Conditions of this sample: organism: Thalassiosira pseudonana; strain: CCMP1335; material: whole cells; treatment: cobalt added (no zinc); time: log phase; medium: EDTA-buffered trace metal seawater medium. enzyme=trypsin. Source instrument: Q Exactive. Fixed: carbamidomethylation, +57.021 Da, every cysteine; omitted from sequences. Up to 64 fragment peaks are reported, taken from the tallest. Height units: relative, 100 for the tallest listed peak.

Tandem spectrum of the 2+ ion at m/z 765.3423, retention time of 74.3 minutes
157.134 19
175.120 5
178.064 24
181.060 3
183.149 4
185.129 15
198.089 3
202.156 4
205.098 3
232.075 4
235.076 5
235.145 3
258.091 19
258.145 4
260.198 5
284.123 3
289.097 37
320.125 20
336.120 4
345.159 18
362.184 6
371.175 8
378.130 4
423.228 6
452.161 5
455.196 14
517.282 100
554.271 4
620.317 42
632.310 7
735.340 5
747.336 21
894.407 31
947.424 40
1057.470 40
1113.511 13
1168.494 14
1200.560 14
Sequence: LACQYFDDPCLK
Reliability: 99%
PTMs: only the fixed ones
Theoretical neutral mass: 1528.6690 Da
Explained intensity: 60%
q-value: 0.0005
Matched peaks: a2+ = 157.134, b2+ = 185.129, int AC = 232.075, int PC = 258.091, y2+ = 260.198, int CQ = 289.097, b3+ = 345.159, int PCL = 371.175, int FDD = 378.130, int CQY = 452.161, y4+ = 517.282, y5+ = 632.310, y6+ = 747.336, y7+ = 894.407, y8+ = 1057.470, y9-NH3+ = 1168.494